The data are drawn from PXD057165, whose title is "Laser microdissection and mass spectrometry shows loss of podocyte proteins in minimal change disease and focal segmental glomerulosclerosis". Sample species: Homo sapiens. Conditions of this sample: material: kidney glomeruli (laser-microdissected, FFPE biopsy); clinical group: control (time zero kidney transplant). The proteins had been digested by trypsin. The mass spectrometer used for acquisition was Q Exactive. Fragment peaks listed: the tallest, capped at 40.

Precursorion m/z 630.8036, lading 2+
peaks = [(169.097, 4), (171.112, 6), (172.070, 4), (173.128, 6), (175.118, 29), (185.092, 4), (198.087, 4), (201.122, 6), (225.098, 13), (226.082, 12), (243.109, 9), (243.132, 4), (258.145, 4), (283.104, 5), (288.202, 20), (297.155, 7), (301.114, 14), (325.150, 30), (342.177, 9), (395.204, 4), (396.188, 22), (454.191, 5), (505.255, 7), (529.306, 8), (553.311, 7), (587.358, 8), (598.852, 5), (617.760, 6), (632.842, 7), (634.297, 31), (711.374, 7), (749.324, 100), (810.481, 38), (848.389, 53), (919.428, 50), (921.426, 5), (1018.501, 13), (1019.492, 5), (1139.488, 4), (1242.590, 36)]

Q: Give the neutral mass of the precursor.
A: The m/z less the proton mass (1.00728), all multiplied by 2, is 1259.593 Da.

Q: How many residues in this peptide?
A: Residue count: 11.

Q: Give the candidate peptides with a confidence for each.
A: QNVAVN(deam)ELC(cam)GR (99%)

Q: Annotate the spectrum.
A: int. VA = 171.11 | y1 = 175.12 | b2-H2O = 225.10 | b2-NH3 = 226.08 | b2 = 243.11 | int. EL = 243.13 | b3-NH3 = 325.15 | b3 = 342.18 | b4-H2O = 395.20 | b4-NH3 = 396.19 | y4 = 505.26 | y5 = 634.30 | y6 = 749.32 | y7 = 848.39 | y8 = 919.43 | y9 = 1018.50

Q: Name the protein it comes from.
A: Zyxin (ZYX, Q15942), residues 376 to 386.

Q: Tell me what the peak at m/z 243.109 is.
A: The m/z 243.109 peak is b2, meaning the first 2 residues (QN), charge 1+.

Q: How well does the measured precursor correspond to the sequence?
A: Against the calculated m/z of 630.8037, the error is -0.1 ppm.